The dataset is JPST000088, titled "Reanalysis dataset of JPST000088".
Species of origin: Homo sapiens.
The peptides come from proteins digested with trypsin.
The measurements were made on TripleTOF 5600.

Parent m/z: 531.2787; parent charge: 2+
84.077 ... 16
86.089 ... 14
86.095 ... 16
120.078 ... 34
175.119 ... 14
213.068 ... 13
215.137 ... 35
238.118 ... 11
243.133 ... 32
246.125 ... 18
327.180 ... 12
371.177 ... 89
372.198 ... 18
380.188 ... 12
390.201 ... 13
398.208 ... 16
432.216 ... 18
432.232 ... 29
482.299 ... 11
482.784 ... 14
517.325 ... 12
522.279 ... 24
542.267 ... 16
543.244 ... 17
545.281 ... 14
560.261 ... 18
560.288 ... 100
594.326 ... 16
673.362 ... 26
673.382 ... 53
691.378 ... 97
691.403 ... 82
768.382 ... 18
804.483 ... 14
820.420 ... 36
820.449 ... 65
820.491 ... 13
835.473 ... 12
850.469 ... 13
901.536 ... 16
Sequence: C[+57.0215]PLPGTAAFK
Certainty: 90%
Close rivals: none
Monoisotopic mass: 1060.5376 Da
Precursor error: +5.0 ppm
Explained intensity: 26%
Observed mass: 1060.543 Da
Fragment annotation:
594.326 y6
691.378 y7 +P
371.177 b3 +C[+57.0215]PL
768.382 b8
673.362 y7-H2O
522.279 precursor-H2O^2
86.095 imm(L/I)